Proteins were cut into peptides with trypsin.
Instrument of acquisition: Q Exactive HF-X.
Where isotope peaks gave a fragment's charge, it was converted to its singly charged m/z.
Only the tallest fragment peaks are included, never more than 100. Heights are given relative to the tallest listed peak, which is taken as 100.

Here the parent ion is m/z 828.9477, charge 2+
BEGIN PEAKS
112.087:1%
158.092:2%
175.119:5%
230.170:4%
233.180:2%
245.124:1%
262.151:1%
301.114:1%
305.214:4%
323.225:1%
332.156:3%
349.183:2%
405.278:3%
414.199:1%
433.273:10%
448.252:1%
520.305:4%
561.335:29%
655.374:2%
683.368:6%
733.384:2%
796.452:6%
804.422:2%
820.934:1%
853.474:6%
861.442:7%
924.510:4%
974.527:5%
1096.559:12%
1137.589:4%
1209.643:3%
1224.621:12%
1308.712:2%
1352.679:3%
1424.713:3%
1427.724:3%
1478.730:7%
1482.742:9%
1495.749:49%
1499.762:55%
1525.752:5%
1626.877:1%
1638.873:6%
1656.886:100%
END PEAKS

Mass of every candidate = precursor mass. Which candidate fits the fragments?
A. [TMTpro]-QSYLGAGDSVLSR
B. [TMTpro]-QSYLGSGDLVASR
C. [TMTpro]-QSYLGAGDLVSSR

Option C.

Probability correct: 99%
Interpreted peaks: 112.087 (imm R-NH3) | 158.092 (y1-NH3) | 175.119 (y1) | 245.124 (y2-NH3) | 262.151 (y2) | 301.114 (int GAGD) | 305.214 (intact tag) | 332.156 (y3-NH3) | 349.183 (y3) | 405.278 (a1) | 433.273 (b1) | 448.252 (y4) | 520.305 (b2) | 561.335 (y5) | 655.374 (a3) | 683.368 (b3) | 733.384 (y7) | 796.452 (b4) | 804.422 (y8) | 853.474 (b5) | 861.442 (y9) | 924.510 (b6) | 974.527 (y10) | 1096.559 (b8) | 1137.589 (y11) | 1209.643 (b9) | 1224.621 (y12) | 1308.712 (b10) | 1656.886 (precursor)